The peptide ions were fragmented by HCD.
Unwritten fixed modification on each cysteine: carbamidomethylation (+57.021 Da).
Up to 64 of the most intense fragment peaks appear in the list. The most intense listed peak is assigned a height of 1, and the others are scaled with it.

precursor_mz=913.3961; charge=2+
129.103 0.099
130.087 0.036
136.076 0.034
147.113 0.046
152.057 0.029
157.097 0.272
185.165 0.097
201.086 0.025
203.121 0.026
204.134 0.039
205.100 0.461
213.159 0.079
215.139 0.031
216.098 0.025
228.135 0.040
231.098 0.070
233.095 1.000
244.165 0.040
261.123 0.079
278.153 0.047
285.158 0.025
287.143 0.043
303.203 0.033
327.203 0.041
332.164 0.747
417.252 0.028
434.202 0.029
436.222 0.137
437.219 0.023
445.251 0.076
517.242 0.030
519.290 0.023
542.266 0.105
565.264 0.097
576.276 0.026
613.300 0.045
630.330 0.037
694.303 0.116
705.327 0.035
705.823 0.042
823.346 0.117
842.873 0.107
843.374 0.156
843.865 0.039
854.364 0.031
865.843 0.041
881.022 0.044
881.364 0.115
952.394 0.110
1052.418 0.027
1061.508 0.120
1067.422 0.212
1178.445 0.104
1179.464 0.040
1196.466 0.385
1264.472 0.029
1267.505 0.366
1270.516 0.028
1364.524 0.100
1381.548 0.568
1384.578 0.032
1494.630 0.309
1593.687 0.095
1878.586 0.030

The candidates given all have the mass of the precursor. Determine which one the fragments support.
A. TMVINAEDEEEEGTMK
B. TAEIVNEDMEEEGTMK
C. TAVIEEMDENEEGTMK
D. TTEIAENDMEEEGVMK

A - TMVINAEDEEEEGTMK.

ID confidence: 99%
Fragment annotation:
  147.113 y1
  278.153 y2
  436.222 y4
  565.264 y5
  694.303 y6
  823.346 y7
  952.394 y8
  1067.422 y9
  1196.466 y10
  1267.505 y11
  1381.548 y12
  1494.630 y13
  1593.687 y14
  233.095 b2
  332.164 b3
  445.251 b4
  630.330 b6
  129.103 y1-H2O
  130.087 y1-NH3
  261.123 y2-NH3
  1178.445 y10-H2O
  1364.524 y12-NH3
  854.364 y15-NH3 2+
  542.266 b5-NH3
  613.300 b6-NH3
  205.100 a2
  417.252 a4
  185.165 int(VI-CO)
  201.086 int(AE)
  213.159 int(VI)
  228.135 int(IN)
  327.203 int(VIN)